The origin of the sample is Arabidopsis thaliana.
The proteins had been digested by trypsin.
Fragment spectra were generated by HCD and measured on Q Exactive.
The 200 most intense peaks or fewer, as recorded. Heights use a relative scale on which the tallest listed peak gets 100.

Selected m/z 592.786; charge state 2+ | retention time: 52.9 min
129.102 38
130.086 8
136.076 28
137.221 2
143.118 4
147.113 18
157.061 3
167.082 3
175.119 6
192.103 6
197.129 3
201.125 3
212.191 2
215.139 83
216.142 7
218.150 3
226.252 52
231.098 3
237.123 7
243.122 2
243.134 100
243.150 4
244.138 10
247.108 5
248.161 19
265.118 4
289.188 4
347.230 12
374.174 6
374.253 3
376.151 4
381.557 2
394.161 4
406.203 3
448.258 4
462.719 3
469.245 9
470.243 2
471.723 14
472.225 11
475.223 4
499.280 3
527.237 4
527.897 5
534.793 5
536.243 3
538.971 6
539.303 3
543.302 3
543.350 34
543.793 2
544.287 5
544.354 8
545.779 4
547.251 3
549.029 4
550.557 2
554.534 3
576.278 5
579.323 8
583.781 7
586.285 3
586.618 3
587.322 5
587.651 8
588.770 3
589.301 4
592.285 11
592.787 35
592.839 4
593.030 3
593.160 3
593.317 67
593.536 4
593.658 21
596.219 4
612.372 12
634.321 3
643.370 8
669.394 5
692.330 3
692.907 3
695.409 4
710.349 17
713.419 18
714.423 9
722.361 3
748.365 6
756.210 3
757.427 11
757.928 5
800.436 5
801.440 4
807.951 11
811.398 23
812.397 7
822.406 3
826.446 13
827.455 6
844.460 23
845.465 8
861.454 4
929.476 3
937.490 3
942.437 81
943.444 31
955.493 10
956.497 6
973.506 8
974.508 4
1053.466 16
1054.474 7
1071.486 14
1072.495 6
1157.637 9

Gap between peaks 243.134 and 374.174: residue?
Gap 131.040: methionine (M), residue mass 131.040.

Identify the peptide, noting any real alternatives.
{"IEMTS[+79.9663]PVVTK": 0.99}

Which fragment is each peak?
147.113 y1 +K
248.161 y2 +T
347.230 y3 +V
543.350 y5 +PV
710.349 y6 +S[+79.9663]
811.398 y7 +T
406.203 y7 2+
942.437 y8 +M
471.723 y8 2+
1071.486 y9 +E
536.243 y9 2+
243.134 b2 +IE
374.174 b3 +M
475.223 b4 +T
129.102 y1-H2O
130.086 y1-NH3
612.372 y6-H3PO4
713.419 y7-H3PO4
844.460 y8-H3PO4
462.719 y8-H2O 2+
973.506 y9-H3PO4
1053.466 y9-H2O
527.237 y9-H2O 2+
215.139 a2
543.793 prec-H3PO4 2+
583.781 prec-H2O 2+
592.787 prec 2+
197.129 internal PV
201.125 internal VT
216.142 a2 isotope
244.138 b2 isotope
472.225 y8 2+ isotope
544.354 y5 isotope
714.423 y7-H3PO4 isotope
812.397 y7 isotope
845.465 y8-H3PO4 isotope
943.444 y8 isotope
974.508 y9-H3PO4 isotope
1054.474 y9-H2O isotope
1072.495 y9 isotope

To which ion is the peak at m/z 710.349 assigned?
Peak at m/z 710.349, assigned y6: the last 6 residues (SPVVTK), charge 1+.

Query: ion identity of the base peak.
m/z 243.134 represents b2, namely the first 2 residues (IE), charge 1+.

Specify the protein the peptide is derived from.
SOUL heme-binding family protein (SOUL-1, F4IRX7), residues 132 to 141 (not unique: other genes encoding it, 3).

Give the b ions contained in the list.
b2, b3 and b4.